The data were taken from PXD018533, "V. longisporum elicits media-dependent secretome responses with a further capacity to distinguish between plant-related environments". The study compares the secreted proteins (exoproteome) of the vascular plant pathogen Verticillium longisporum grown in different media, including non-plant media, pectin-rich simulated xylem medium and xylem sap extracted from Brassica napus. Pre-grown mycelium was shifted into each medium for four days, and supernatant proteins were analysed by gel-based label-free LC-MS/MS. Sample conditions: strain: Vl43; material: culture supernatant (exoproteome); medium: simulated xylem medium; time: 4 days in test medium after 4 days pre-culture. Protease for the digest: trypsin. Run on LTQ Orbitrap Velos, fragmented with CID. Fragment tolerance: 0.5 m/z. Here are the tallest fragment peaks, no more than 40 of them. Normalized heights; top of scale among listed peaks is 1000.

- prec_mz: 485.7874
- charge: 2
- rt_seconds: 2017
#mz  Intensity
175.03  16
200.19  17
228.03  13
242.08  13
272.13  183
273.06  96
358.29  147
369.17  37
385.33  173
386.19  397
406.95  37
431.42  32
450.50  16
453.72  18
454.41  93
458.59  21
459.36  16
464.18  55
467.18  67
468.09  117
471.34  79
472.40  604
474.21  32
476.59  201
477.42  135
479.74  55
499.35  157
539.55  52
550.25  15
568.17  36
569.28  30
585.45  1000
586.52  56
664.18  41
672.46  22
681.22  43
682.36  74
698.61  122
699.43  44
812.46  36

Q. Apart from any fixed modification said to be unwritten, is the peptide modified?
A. No, there is none to report.

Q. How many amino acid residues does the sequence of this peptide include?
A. Peptide length = 9 residues.

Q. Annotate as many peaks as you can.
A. 272.13 [y2] | 385.33 [y3] | 472.40 [y4] | 585.45 [y5] | 698.61 [y6] | 812.46 [y7] | 406.95 [y7(2+)] | 386.19 [b4] | 499.35 [b5] | 454.41 [y4-H2O] | 369.17 [b4-NH3] | 682.36 [b7-NH3] | 358.29 [a4] | 471.34 [a5] | 476.59 [prec-H2O(2+)]

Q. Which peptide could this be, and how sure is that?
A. TGNIISLPR
Match confidence: 99%
Also possible: nothing close